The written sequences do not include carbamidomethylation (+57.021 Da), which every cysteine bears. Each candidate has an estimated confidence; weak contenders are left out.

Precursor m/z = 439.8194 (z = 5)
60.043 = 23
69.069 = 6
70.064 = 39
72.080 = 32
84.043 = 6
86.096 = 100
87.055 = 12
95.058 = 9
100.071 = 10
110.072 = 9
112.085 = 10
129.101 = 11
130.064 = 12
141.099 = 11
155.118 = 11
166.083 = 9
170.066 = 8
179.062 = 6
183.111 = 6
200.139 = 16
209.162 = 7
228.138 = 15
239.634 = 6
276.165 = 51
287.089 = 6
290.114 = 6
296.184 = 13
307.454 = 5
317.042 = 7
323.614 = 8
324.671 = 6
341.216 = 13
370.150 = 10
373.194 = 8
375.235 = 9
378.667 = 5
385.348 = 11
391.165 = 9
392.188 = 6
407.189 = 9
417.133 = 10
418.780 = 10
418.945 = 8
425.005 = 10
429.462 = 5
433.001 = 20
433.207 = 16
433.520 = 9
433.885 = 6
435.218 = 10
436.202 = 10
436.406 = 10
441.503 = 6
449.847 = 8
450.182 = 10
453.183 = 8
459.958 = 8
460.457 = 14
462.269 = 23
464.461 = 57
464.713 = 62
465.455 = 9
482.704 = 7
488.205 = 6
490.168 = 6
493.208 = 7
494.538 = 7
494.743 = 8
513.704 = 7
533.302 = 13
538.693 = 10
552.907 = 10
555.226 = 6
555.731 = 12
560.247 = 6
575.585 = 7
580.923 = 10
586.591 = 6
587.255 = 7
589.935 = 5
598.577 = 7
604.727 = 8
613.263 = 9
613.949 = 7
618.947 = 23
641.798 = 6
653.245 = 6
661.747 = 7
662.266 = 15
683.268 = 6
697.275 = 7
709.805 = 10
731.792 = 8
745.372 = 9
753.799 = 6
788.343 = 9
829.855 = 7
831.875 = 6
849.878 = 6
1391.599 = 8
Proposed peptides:
  NLIPTGLHGHGWEPDASVTR with a potassium ion in place of a proton (+37.956 Da); the site is not settled, 0.90
Precursor neutral mass: 2194.061 Da
Annotation:
m/z 276.165: y(2)
m/z 375.235: y(3)
m/z 462.269: y(4)
m/z 533.302: y(5)
m/z 324.671: y(6) 2+
m/z 745.372: y(7)
m/z 373.194: y(7) 2+
m/z 552.907: y(15) 3+
m/z 586.591: y(16) 3+
m/z 618.947: y(17) 3+
m/z 228.138: b(2)
m/z 341.216: b(3)
m/z 831.875: b(15) 2+
m/z 87.055: a(1)
m/z 200.139: a(2)
m/z 436.406: p-NH3 5+
m/z 60.043: immonium S
m/z 70.064: immonium P
m/z 72.080: immonium V
m/z 86.096: immonium L/I
m/z 110.072: immonium H
m/z 112.085: immonium R-NH3

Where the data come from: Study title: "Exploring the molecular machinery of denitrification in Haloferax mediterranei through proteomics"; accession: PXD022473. Source organism: Haloferax mediterranei ATCC 33500. The protease used was trypsin. Peptide fragmentation: CID.